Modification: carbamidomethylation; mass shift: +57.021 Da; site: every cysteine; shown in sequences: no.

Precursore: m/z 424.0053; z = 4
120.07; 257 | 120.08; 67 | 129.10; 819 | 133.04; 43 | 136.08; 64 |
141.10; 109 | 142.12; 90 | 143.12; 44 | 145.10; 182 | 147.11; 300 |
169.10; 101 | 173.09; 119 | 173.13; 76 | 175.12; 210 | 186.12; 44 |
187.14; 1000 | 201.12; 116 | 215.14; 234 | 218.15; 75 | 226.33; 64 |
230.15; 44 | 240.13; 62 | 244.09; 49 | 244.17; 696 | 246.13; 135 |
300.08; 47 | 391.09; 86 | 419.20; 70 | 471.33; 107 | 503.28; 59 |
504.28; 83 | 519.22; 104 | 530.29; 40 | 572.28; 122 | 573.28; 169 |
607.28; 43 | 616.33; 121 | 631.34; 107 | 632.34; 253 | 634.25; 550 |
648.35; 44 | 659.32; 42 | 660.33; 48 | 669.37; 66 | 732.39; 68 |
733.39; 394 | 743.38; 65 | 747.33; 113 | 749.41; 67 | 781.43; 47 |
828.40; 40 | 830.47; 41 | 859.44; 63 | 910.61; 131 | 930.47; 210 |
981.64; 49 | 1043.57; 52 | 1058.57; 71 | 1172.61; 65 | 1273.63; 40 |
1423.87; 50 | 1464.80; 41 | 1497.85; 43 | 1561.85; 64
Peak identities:
147.11: y1
471.33: y4
910.61: y8
981.64: y9
1423.87: y14
173.09: b2
129.10: y1-H2O
145.10: a2
Sequence: ATPAADGKAPLTKPVKK (90%)
Modified residues: none
Molecular formula: C76H133N21O22
Monoisotopic mass: 1691.9934 Da
Share of listed intensity explained: 20%
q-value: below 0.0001
Taxon: Rattus norvegicus
Neutral mass: 1691.992 Da
Order taken from the database: A1-T2, A4-K8, P10-K13, P14-K16

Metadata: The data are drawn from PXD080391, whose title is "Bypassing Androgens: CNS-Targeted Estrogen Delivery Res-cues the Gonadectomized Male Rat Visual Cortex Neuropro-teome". Organism: Rattus norvegicus. Recorded for this sample: strain: Brown Norway; material: visual cortex; treatment: orchiectomy. Protein digestion was performed with trypsin. Spectrometer: Orbitrap Exploris 480.